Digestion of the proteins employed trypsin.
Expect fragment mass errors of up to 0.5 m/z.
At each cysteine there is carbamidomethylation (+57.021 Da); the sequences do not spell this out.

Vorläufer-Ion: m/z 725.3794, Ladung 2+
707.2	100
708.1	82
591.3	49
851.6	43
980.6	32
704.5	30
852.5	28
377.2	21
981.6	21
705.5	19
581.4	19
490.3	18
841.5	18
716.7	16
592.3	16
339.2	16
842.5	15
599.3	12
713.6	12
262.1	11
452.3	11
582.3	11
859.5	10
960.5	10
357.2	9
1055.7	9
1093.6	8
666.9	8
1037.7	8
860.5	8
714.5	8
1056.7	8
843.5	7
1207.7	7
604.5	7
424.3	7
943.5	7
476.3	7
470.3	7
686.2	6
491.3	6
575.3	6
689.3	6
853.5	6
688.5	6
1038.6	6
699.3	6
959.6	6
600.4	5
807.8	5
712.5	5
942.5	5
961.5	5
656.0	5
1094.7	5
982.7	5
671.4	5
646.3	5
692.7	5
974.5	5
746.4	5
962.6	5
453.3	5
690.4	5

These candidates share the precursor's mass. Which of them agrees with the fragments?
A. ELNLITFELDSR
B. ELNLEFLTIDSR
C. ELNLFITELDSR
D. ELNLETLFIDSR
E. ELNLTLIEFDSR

Option B.

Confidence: 99%
Identified fragments: [(262.1, "y2+"), (377.2, "y3+"), (490.3, "y4+"), (591.3, "y5+"), (704.5, "y6+"), (851.6, "y7+"), (980.6, "y8+"), (1093.6, "y9+"), (1207.7, "y10+"), (604.5, "y10++"), (357.2, "b3+"), (470.3, "b4+"), (599.3, "b5+"), (746.4, "b6+"), (859.5, "b7+"), (960.5, "b8+"), (339.2, "b3-H2O+"), (452.3, "b4-H2O+"), (581.4, "b5-H2O+"), (841.5, "b7-H2O+"), (942.5, "b8-H2O+"), (943.5, "b8-NH3+"), (1055.7, "b9-H2O+"), (716.7, "precursor-H2O++"), (491.3, "y4+ M+1"), (592.3, "y5+ M+1"), (600.4, "b5+ M+1"), (852.5, "y7+ M+1"), (961.5, "b8+ M+1"), (981.6, "y8+ M+1"), (1094.7, "y9+ M+1")]